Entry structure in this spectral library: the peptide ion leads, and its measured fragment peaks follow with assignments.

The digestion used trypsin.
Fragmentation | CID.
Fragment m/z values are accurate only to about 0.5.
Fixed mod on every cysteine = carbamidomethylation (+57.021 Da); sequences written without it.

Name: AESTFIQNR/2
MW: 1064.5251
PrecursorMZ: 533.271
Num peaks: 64
173.14 103 a2
175.14 89 y1
201.12 239 b2
242.19 50
255.26 46
270.21 62 b3-18
271.26 51
272.27 149 y2-17
274.22 63
283.18 81
288.21 231 b3
289.26 254 y2
300.21 120
318.26 140
339.36 147 y5^2
348.25 58
353.29 79
354.22 50
356.38 68
371.24 229 b4-18
372.31 53 b4-18+i
380.94 84
382.29 78
383.26 64
385.40 53
389.39 128
399.34 211 y3-18
400.32 177
402.39 160
406.90 149
442.47 67
443.47 117
447.26 66
449.39 54
450.36 47
451.96 897
452.85 48
455.27 53
456.37 50
460.37 62
530.33 382 y4
562.33 68
563.36 50
613.27 127
623.34 237
624.38 97
631.36 147 b6-18
649.35 223 b6
677.43 928 y5
678.42 145 y5+i
736.45 86
741.33 45
759.41 44 b7-18
760.43 65
777.49 84 b7
778.49 437 y6
779.54 85 y6+i
829.49 262
830.46 65
833.50 166
834.50 67
848.53 46 y7-17
865.51 999 y7
866.53 192 y7+i
Estimated confidence: 99%

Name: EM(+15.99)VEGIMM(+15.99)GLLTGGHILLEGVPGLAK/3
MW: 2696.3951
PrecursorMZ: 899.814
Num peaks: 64
358.24 78 b3-18
485.36 190 y5
486.35 33 y5+i
487.22 43 b4-18
544.09 98 b5-18
629.30 74
639.58 34
641.34 131 y7
657.34 136 b6-18
658.43 33 b6-18+i
675.44 35 b6
680.83 63 y14^2
681.47 37
731.63 188 y15^2
752.57 32
769.90 37
770.54 115 y8
771.53 35 y8+i
807.97 77
812.54 32
818.08 36
819.33 34
914.87 47
929.31 35
946.58 211 y19^2
947.26 174
955.47 35
980.07 89
980.68 75
992.60 36
996.54 122 y10
997.54 41 y10+i
998.50 46
999.52 35
1003.75 38
1012.11 671 y20^2
1012.74 735
1016.04 36
1021.26 42
1031.36 35
1046.95 34
1047.96 37
1056.25 36
1065.38 118
1066.17 49
1068.72 168 y21^2
1075.39 35
1080.21 38
1088.45 34
1091.72 32 y11-18
1097.39 999 y22^2
1098.24 175
1099.10 37
1107.65 49
1152.62 48
1153.37 44
1154.55 47
1155.23 35
1161.90 403 y23^2
1162.77 46
1211.56 412 y24^2
1260.78 51
1275.63 32
1538.92 33
Estimated confidence: 85%